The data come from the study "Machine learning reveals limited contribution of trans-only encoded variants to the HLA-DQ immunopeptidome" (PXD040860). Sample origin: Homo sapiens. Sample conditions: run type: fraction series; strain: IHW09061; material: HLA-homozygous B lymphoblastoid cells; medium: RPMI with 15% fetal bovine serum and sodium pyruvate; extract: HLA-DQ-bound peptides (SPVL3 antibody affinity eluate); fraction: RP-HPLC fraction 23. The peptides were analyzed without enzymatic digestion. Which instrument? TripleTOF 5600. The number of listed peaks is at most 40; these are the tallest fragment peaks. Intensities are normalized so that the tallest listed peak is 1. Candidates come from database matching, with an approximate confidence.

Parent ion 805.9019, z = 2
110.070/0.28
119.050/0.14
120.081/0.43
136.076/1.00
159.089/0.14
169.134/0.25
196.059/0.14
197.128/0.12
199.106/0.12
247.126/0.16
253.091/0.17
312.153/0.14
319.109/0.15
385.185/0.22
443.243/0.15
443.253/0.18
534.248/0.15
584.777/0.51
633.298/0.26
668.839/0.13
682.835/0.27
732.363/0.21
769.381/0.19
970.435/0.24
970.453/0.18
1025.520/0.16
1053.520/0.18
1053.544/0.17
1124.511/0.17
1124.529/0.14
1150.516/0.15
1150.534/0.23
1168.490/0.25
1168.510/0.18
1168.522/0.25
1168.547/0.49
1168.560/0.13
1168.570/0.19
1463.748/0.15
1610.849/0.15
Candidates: {"TPWLRDFHDPVVE": "99%"}
Modifications: none | Formula: C75H107N19O21 | Theoretical neutral mass: 1609.7889 Da | Matched intensity: 52% | Observed mass: 1609.789 Da
Ions assigned: b9²⁺ (584.777), b9 (1168.547), imm F (120.081), imm H (110.070), b11²⁺ (682.835), b10²⁺ (633.298), internal PV-CO (169.134), b9-H2O (1150.534), b3 (385.185), b12²⁺ (732.363), y4 (443.253), b8 (1053.520), internal HD (253.091), y2 (247.126), a8 (1025.520), b12 (1463.748), imm W (159.089), internal DPV (312.153), internal PV (197.128), b2 (199.106)